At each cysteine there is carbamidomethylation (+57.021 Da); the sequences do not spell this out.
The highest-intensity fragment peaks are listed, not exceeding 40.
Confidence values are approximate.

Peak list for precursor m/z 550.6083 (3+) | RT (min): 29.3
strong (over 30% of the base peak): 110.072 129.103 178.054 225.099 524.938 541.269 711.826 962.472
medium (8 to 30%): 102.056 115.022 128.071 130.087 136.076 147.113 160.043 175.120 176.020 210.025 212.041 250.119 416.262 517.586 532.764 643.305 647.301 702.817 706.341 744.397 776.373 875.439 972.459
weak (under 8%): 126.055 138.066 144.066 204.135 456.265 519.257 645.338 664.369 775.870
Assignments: 147.113 y1; 706.341 y6; 532.764 y9^2; 647.301 y12^2; 711.826 y13^2; 775.870 y14^2; 517.586 y14^3; 702.817 b13^2; 129.103 y1-18; 130.087 y1-17; 102.056 imm(E); 776.373 y14^2 iso1
ID: VKEGGDETKDVDMVK
ID confidence: 99%
Runners-up: -
Calculated mass: 1648.7978 Da | Cleavages seen: 7 of 14 | Source protein: Dps family protein (KB449_35375, A0ABT6TTU6) | Location: 79-93 | Observed mass: 1648.803 Da

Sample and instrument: Material from Cohnella sp. was analysed. Culture supernatants in LDS buffer, short NuPAGE run, in-gel trypsin digestion; nanoLC C18 110 min gradient on Q Exactive HF-X, positive DDA HCD; MaxQuant LFQ. Proteins were subjected to digestion with trypsin. Fragmentation used: HCD.